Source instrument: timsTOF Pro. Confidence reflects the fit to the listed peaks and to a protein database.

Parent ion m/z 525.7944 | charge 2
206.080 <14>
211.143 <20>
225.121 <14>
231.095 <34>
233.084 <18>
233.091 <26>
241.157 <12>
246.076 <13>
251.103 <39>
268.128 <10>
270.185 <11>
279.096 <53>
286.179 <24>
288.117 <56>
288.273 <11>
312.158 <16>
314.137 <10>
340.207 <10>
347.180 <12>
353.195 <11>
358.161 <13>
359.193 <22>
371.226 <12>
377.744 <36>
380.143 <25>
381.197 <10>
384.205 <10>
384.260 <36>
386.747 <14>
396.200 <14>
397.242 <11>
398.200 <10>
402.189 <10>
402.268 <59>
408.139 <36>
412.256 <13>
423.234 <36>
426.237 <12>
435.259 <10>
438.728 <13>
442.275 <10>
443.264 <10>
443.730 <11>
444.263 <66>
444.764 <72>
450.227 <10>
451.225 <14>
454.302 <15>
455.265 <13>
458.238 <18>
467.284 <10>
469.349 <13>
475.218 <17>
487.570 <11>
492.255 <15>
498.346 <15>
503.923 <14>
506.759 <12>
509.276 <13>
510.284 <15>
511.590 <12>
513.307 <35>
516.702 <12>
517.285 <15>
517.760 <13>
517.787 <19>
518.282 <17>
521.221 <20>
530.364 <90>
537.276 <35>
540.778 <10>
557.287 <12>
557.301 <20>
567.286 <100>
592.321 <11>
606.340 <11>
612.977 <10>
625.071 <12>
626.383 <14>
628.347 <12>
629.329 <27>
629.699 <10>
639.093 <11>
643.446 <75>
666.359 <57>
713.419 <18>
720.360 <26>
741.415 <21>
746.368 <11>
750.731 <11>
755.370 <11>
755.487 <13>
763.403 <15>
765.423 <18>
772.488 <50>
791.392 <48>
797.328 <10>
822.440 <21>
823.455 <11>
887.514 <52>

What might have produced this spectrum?
YDEIKAAIK
Estimated probability: 0.99

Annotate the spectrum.
402.268 is y4 | 530.364 is y5 | 643.446 is y6 | 772.488 is y7 | 386.747 is y7++ | 887.514 is y8 | 444.263 is y8++ | 279.096 is b2 | 408.139 is b3 | 521.221 is b4 | 791.392 is b7 | 396.200 is b7++ | 384.260 is y4-H2O | 377.744 is y7-H2O++ | 435.259 is y8-H2O++ | 443.730 is b8-H2O++ | 251.103 is a2 | 380.143 is a3 | 358.161 is int DEI | 371.226 is int EIK | 444.764 is y8++ 13C